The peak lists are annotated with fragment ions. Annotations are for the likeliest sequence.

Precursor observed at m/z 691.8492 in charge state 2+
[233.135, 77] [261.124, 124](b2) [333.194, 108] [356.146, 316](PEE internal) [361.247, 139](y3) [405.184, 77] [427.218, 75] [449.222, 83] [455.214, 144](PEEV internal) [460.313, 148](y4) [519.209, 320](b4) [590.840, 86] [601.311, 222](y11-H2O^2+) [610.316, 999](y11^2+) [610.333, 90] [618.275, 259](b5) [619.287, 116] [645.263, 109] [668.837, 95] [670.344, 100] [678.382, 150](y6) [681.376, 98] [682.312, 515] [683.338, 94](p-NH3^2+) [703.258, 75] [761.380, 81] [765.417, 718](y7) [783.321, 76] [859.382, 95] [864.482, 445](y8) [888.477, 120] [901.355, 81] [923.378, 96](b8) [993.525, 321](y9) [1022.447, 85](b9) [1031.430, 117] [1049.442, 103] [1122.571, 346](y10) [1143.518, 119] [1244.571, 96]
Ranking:
1) YPEEVSSMVLTK 0.99
Modified residues: none | Calculated monoisotopic mass: 1381.6799 Da | Precursor mass error: +2.8 ppm | Matched intensity: 66% | Cleavages seen: 8 of 11 | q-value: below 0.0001 | Species: Homo sapiens

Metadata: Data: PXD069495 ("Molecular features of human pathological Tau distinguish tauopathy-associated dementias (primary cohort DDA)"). This sample is of Homo sapiens origin. Recorded for this sample: material: cerebral cortex; clinical group: Alzheimer disease; extract: sarkosyl-insoluble fraction. Peptides were generated by digestion with trypsin. Data were collected on timsTOF Pro.